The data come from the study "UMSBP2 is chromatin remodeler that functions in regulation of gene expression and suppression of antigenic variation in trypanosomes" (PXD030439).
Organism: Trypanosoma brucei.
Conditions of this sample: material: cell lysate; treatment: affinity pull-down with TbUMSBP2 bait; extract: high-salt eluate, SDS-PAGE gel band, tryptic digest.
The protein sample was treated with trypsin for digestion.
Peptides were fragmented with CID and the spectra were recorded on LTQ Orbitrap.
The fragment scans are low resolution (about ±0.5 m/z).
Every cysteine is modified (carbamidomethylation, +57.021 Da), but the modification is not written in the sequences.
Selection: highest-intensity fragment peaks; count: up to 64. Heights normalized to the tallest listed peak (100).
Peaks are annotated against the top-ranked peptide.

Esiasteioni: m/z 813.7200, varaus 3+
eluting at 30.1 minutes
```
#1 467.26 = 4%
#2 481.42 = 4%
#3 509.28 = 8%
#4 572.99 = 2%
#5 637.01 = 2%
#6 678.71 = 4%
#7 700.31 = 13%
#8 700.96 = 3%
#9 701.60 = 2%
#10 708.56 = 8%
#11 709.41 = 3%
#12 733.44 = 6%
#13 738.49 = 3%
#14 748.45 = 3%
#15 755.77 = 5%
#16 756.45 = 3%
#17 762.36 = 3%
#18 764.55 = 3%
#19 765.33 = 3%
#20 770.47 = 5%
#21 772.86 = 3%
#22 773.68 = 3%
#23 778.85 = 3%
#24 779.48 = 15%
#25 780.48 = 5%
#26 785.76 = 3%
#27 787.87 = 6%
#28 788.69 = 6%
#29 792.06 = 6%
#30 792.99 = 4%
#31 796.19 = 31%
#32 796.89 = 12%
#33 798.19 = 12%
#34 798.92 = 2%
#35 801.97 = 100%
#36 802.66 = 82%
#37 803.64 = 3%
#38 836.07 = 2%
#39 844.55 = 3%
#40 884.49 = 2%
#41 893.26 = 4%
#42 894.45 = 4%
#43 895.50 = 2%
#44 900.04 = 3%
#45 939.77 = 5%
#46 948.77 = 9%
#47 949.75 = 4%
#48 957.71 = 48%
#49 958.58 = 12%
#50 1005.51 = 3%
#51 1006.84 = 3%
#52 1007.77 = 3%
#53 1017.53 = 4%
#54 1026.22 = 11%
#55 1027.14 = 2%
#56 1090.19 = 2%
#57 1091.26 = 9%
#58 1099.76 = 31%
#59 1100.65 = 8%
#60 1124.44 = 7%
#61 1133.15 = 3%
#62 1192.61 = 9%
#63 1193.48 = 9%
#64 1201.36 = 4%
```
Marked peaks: -
Best match: no confident match